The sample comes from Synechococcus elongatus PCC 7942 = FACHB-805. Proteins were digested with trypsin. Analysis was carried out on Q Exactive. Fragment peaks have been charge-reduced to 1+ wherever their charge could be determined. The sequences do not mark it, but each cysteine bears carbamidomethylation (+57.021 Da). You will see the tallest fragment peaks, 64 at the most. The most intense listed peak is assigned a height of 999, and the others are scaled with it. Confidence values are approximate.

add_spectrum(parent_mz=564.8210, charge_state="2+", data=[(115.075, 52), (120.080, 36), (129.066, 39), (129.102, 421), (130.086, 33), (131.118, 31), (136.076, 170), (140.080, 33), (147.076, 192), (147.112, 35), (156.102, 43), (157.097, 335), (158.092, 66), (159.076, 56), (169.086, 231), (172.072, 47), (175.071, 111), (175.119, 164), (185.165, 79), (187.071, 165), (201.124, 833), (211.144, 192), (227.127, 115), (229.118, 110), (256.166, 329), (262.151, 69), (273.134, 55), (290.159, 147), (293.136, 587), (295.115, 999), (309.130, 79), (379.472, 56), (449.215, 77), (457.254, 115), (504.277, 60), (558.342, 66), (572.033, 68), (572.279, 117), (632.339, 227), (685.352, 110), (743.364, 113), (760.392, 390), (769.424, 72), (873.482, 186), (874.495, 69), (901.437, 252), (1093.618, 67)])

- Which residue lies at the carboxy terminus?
  Arginine, symbol R.

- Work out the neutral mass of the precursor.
  1127.627 Da, which is the difference m/z − 1.00728 multiplied by 2.

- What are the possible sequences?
  GVVLQQELSR - confident

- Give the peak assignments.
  {"a2": 129.102, "b2": 157.097, "y1-NH3": 158.092, "y1": 175.119, "b3": 256.166, "y2": 262.151, "y4": 504.277, "y5": 632.339, "y6-NH3": 743.364, "y6": 760.392, "y7": 873.482}

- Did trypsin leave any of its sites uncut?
  There are none.

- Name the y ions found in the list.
  y1, y2, y4, y5, y6 and y7.

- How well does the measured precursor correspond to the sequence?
  The error is -2.1 ppm, given a calculated m/z of 564.8222.